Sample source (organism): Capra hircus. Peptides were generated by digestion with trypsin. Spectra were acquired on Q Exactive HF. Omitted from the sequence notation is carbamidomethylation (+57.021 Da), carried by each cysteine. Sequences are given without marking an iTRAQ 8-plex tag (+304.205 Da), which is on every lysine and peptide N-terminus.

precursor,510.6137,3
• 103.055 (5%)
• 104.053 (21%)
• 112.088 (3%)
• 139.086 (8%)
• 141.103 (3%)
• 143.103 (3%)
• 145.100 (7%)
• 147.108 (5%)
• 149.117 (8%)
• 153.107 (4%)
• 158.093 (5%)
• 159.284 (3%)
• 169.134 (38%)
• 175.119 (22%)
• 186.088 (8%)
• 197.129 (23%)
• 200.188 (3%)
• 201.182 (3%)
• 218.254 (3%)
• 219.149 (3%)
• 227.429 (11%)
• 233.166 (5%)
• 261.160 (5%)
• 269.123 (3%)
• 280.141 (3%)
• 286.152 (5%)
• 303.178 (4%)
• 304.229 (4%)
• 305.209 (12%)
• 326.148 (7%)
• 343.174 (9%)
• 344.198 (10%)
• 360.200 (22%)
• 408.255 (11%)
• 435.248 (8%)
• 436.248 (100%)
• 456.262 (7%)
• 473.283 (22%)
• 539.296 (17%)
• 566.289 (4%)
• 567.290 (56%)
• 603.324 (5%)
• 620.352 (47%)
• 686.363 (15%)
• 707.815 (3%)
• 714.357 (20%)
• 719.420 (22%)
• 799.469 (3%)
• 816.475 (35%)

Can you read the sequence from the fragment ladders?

Since the precursor at m/z 510.6137 has charge 3+, its neutral mass is 1528.819 Da.

y ladder, starting at 19.018 for water plus a proton, read from the C-terminus:
y1 175.119: +156.101 = R
y2 303.178: +128.059 = Q
y3 360.200: +57.022 = G
y4 473.283: +113.083 = L/I
y5 620.352: +147.069 = F
y6 719.420: +99.068 = V
y7 816.475: +97.055 = P
From the final y ion to the full peptide (MH+): 713.35 = residues left unassigned

The b ladder begins at 1.007 (a proton) and is read from the N-terminus:
b1 436.248: +435.241 = M with the terminal +304.21
b2 567.290: +131.042 = M
b3 714.357: +147.067 = F

Match: MMFPVFLGQR, calculated mass 1528.820 Da. Caveat: nothing in these steps tells L from I.

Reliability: 99%
Peak identities:
b1: 436.248
b2: 567.290
y5: 620.352
internal PV-CO: 169.134
y7: 816.475
internal PV: 197.129
y3: 360.200
y1: 175.119
y4: 473.283
y6: 719.420
immonium M: 104.053
b3: 714.357
a2: 539.296
a3: 686.363
a1: 408.255
internal FPV: 344.198
y3-NH3: 343.174
internal GQ: 186.088
y4-NH3: 456.262
y1-NH3: 158.093
internal FL: 261.160
internal FL-CO: 233.166
y5-NH3: 603.324
y2-NH3: 286.152
y2: 303.178
immonium R-NH3: 112.088